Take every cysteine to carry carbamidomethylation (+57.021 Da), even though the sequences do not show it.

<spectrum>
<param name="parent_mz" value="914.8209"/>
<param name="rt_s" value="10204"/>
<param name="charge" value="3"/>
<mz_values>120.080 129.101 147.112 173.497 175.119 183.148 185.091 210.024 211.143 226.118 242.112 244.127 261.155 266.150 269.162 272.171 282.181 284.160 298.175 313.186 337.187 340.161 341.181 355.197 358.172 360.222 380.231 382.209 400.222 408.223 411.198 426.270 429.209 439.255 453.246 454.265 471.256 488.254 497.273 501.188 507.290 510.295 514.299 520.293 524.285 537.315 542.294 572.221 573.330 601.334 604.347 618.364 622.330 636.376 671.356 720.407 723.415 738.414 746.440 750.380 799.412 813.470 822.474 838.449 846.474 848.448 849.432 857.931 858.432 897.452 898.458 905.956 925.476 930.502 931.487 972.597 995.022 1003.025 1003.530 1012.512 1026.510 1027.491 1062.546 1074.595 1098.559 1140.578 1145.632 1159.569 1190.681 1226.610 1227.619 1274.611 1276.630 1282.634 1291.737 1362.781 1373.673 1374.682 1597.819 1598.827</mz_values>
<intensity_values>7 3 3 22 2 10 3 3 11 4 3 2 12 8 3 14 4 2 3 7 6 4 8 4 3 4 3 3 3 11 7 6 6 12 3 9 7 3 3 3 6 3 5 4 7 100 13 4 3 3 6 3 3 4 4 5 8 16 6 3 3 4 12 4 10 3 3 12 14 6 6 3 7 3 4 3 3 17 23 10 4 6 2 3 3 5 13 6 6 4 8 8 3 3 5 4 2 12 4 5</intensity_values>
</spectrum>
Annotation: 175.119 (y1), 272.171 (y2), 537.315 (y5), 269.162 (y5^2), 636.376 (y6), 723.415 (y7), 838.449 (y8), 925.476 (y9), 1012.512 (y10), 1159.569 (y11), 1274.611 (y12), 1597.819 (y15), 799.412 (y15^2), 1003.025 (y20^2), 313.186 (b4), 400.222 (b5), 471.256 (b6), 542.294 (b7), 738.414 (b9), 1074.595 (b13), 1145.632 (b14), 520.293 (y5-NH3), 897.452 (y18-NH3^2), 382.209 (b5-H2O), 453.246 (b6-H2O), 524.285 (b7-H2O), 720.407 (b9-H2O), 514.299 (a7), 183.148 (internal PL-CO), 211.143 (internal PL), 266.150 (internal PPA), 282.181 (internal APL), 284.160 (internal SVP), 337.187 (internal PPAA), 408.223 (internal PPAAA), 439.255 (internal PLLD), 120.080 (imm F), 1003.530 (y20^2 isotope), 1598.827 (y15 isotope)
Assignment: AAGLSAAPVPPAAAPLLDFSSDSVPPAPR (confidence 99%)
Modified residues: none
Chemical formula: C124H196N32O38
Calculated monoisotopic mass: 2741.4388 Da
Precursor mass error: +0.7 ppm
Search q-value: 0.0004
Protein: Reticulon-4 (Rtn4, Q99P72)
Residues: 61-89

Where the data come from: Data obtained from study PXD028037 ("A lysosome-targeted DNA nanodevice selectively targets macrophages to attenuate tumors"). Sample origin: Mus musculus. Protein digestion was performed with trypsin. Spectra were acquired by HCD fragmentation; the instrument was Orbitrap Fusion Lumos.